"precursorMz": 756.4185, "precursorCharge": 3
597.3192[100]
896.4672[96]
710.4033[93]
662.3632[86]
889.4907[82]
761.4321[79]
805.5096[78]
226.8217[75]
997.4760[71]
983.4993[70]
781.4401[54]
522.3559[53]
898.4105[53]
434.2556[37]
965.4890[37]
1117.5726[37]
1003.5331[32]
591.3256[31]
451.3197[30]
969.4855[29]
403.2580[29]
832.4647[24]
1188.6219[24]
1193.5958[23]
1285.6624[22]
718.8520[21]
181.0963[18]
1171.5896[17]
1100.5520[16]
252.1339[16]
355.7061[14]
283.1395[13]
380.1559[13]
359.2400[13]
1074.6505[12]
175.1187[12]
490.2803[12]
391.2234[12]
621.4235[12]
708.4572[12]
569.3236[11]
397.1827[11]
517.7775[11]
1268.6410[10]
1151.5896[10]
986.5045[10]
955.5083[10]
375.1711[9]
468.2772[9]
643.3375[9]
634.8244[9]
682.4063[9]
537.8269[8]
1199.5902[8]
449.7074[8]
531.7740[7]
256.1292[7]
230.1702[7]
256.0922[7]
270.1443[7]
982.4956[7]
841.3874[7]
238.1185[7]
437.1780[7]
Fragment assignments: y1 at 451.3197 | y2 at 522.3559 | y3 at 621.4235 | y4 at 708.4572 | y5 at 805.5096 | y5²⁺ at 403.2580 | y8 at 1074.6505 | y8²⁺ at 537.8269 | b1 at 468.2772 | b2 at 597.3192 | b4 at 841.3874 | b5 at 898.4105 | b6 at 997.4760 | b8 at 1193.5958 | a2 at 569.3236 | a6 at 969.4855 | internal APS-H2O at 238.1185 | internal PTA-H2O at 252.1339 | internal APS at 256.1292 | internal PTA at 270.1443
Best match: (tmtpro)-YES(fo)EGVPVPTAPSVAK(tmtpro)
P(correct): 90%
PTMs: a TMTpro tag on the N-terminus, formylation on S3 and a TMTpro tag on K16
Error: -0.2 ppm
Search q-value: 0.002
Source protein: Transcription termination/antitermination protein NusA (nusA, Q6MMS7)
Protein positions: 419-434
Order not fixed by the main ion series: S3-E4, P7-V8, P9-A11

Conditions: Proteins were cut into peptides with trypsin. Note that the instrument was Orbitrap Fusion Lumos.